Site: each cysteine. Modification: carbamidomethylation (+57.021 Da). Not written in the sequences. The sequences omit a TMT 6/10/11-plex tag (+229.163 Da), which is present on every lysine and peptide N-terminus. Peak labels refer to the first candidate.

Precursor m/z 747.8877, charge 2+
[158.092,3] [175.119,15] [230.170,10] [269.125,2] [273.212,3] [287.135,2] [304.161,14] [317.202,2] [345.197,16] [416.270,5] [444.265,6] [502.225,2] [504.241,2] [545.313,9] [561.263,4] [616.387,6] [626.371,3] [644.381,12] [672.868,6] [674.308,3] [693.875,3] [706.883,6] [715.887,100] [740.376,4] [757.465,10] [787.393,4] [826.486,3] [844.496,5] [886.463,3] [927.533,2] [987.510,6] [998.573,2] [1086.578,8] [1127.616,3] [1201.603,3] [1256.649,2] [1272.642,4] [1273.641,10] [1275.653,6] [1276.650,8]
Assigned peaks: 175.119: y1 +R | 304.161: y2 +E | 504.241: y4 +AE | 345.197: b1 +D | 444.265: b2 +V | 545.313: b3 +T | 644.381: b4 +V | 757.465: b5 +L | 844.496: b6 +S | 158.092: y1-NH3 | 287.135: y2-NH3 | 674.308: y6-CH4SO | 787.393: y7-CH4SO | 886.463: y8-CH4SO | 987.510: y9-CH4SO | 1086.578: y10-CH4SO | 626.371: b4-H2O | 826.486: b6-H2O | 927.533: b7-CH4SO | 998.573: b8-CH4SO | 1127.616: b9-CH4SO | 1256.649: b10-CH4SO | 317.202: a1 | 416.270: a2 | 616.387: a4 | 715.887: prec-CH4SO²⁺ | 230.170: whole tag
Ranking: {"DVTVLSM[+15.9949]AEER": "99%"}
PTMs: oxidation on M7
Calculated monoisotopic mass: 1493.7598 Da
Precursor mass error: +0.7 ppm
Explained intensity: 80%
Backbone bonds with an ion: 9 of 10
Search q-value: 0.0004

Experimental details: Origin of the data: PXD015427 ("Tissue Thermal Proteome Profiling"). Sampled organism(s): Rattus norvegicus. Thermal proteome profiling is applied to tissues from animals dosed with the histone deacetylase inhibitor panobinostat, and to whole blood, to map proteome-wide thermal stability and organ-specific target and off-target engagement. Samples heated across a temperature range are multiplexed with TMT10 labels, so each run holds several temperature points. Enzyme: trypsin. Precursors were fragmented using HCD; instrument: Q Exactive.